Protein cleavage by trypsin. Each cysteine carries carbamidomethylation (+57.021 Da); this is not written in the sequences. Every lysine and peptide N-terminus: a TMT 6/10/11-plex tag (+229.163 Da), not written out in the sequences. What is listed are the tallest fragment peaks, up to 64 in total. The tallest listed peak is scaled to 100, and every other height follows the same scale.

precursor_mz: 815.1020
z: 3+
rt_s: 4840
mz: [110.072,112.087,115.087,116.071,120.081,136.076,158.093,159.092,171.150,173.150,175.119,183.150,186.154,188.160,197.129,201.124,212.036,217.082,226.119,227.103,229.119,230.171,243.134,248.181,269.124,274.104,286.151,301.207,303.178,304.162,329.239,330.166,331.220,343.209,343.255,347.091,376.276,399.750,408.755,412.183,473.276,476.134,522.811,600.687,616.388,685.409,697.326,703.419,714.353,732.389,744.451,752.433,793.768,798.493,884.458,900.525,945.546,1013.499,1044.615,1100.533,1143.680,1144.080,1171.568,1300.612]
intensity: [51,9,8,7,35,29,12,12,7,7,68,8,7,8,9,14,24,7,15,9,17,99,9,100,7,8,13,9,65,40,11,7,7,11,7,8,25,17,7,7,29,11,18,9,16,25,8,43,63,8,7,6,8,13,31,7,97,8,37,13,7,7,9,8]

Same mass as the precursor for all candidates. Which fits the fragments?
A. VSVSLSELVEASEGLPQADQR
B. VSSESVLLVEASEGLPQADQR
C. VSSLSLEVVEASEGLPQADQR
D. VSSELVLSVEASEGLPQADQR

C

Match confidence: very strong, 99%
Ion assignments:
y1 +R: 175.119
y2 +Q: 303.178
y6: 714.353
y8 +GL: 884.458
y9 +E: 1013.499
y10 +S: 1100.533
y11 +A: 1171.568
y12 +E: 1300.612
b1 +V: 329.239
b4 +SSL: 616.388
b5 +S: 703.419
b7 +LE: 945.546
b8 +V: 1044.615
b9 +V: 1143.680
y1-NH3: 158.093
y2-NH3: 286.151
y6-NH3: 697.326
b5-H2O: 685.409
b6-H2O: 798.493
internal SL: 201.124
internal SE: 217.082
internal PQ: 226.119
internal EV: 229.119
internal LE: 243.134
internal SEG: 274.104
internal SLE: 330.166
internal PQAD: 412.183
imm(R-NH3): 112.087
cleaved tag: 230.171